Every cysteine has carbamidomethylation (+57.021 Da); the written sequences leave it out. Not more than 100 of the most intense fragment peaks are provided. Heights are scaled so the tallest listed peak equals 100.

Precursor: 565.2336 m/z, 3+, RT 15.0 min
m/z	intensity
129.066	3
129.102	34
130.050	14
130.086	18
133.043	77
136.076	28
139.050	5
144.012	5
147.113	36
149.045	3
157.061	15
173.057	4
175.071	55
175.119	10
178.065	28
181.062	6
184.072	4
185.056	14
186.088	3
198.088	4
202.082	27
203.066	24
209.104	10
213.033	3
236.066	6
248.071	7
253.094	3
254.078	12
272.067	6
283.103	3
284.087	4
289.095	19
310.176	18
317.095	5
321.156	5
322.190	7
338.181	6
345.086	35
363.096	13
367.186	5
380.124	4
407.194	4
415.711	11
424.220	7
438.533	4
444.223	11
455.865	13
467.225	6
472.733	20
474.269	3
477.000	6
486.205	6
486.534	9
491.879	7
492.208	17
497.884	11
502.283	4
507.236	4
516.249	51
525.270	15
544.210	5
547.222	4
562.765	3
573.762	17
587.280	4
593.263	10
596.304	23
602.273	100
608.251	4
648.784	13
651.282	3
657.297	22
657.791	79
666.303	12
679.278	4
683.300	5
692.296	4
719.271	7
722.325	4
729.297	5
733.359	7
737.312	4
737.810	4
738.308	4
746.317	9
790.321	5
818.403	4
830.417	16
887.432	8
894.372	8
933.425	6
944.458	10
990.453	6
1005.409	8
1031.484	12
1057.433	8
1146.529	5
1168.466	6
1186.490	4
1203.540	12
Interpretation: DSCQGDSGGPHATNYK
ID confidence: firm, 99%
Modified residues: only the fixed ones | Molecular formula: C67H100N22O28S | Monoisotopic mass: 1692.6798 Da | Cleavages seen: 14 of 15 | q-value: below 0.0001 | Source protein: Coagulation factor IX (f9b, A0A8P4GRJ5) | Species: Dicentrarchus labrax | Precursor neutral mass: 1692.679 Da | Order not shown by the fragments: D1-S2
Matched peaks:
* 129.102 = y1-H2O
* 130.086 = y1-NH3
* 133.043 = imm. C(cam)
* 136.076 = imm. Y
* 147.113 = y1
* 173.057 = GD internal
* 175.071 = a2
* 184.072 = SGG-H2O internal
* 185.056 = b2-H2O
* 186.088 = QG internal
* 202.082 = SGG internal
* 203.066 = b2
* 209.104 = HA internal
* 248.071 = SC internal
* 289.095 = CQ internal
* 310.176 = y2
* 345.086 = b3-H2O
* 363.096 = b3
* 367.186 = y6++
* 407.194 = y3-NH3
* 415.711 = y7++
* 424.220 = y3
* 444.223 = y8++
* 472.733 = y9++
* 497.884 = y14+++
* 516.249 = y10++
* 525.270 = y4
* 573.762 = y11++
* 593.263 = y12-H2O++
* 596.304 = y5
* 602.273 = y12++
* 657.297 = y13-H2O++
* 657.791 = y13-NH3++
* 666.303 = y13++
* 733.359 = y6
* 737.312 = y14-H2O++
* 737.810 = y14-NH3++
* 738.308 = y14-NH3++ isotope
* 746.317 = y14++
* 830.417 = y7
* 887.432 = y8
* 944.458 = y9
* 1031.484 = y10
* 1203.540 = y12

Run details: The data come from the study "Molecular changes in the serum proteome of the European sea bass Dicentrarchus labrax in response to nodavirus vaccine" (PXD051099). The sample was prepared from Dicentrarchus labrax. Experimental condition: material: blood serum. Protein cleavage by trypsin. Measured on Orbitrap Exploris 480.